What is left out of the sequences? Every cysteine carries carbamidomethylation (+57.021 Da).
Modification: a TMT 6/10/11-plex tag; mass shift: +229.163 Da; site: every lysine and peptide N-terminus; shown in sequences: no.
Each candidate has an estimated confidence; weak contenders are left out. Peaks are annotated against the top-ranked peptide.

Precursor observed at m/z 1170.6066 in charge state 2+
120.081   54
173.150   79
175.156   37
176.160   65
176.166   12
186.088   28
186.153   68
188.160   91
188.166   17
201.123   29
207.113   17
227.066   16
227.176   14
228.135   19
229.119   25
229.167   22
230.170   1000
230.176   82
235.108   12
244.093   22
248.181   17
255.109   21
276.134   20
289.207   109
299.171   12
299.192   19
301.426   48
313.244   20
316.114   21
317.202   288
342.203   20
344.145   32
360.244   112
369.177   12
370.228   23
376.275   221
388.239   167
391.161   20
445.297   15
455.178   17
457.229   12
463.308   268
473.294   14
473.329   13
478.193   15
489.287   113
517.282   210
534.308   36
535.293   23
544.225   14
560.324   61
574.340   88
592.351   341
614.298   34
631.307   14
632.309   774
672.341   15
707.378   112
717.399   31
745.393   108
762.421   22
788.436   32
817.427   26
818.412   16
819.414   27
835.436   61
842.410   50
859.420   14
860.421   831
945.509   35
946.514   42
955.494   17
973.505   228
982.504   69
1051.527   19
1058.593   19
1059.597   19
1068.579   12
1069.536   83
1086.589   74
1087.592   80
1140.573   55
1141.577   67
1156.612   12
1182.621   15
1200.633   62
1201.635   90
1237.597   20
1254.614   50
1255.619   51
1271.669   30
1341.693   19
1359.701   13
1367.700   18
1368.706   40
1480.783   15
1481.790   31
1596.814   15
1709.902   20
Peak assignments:
ion	m/z
immonium F	120.081
internal NA	186.088
internal DL-CO	201.123
internal SF-CO	207.113
internal LL	227.176
internal LN	228.135
internal DL	229.119
whole tag	230.170
internal SF	235.108
internal QD	244.093
internal FQ	276.134
a1	289.207
internal LNA	299.171
internal AED	316.114
b1	317.202
internal LDL	342.203
internal DLD	344.145
a2	360.244
b2-H2O	370.228
y1	376.275
b2	388.239
internal FQD	391.161
y2-H2O	445.297
internal DLDL	457.229
y2	463.308
internal SFQD	478.193
a3	489.287
b3	517.282
y3-H2O	574.340
y3	592.351
b4-H2O	614.298
b4	632.309
y4	707.378
a5	717.399
b5	745.393
y5-H2O	817.427
y5-NH3	818.412
y5	835.436
b6-H2O	842.410
b6	860.421
a7	945.509
a7 13C	946.514
b7-H2O	955.494
b7	973.505
y6	982.504
y7-H2O	1051.527
a8	1058.593
a8 13C	1059.597
b8-H2O	1068.579
y7	1069.536
b8	1086.589
b8 13C	1087.592
y8	1140.573
y8 13C	1141.577
b9-H2O	1182.621
b9	1200.633
b9 13C	1201.635
y9-NH3	1237.597
y9	1254.614
y9 13C	1255.619
b10	1271.669
y10	1367.700
y11	1480.783
Rank 1: SAEDLDLLNASFQDESK
Chance of being right: 99%
Alternatives: n/a
Chemical formula: C95[13C]8H164N22[15N]2O37 | Matched intensity: 86% | Backbone bonds with an ion: 16 of 16 | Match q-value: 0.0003 | Source protein: Synaptojanin-1 (Synj1, Q8CHC4) | Species: Mus musculus | Order not shown by the fragments: none

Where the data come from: The sample under study is from Mus musculus. Experimental condition: run type: fraction series; material: hippocampus; time: 12 months of age; extract: RIPA-insoluble fraction (8 M urea, 2% SDS); tmt mix: wild type and N40K transgenic; fraction: 34. The proteins were cleaved with trypsin. For these measurements the instrument was Q Exactive HF and fragmentation was done by HCD.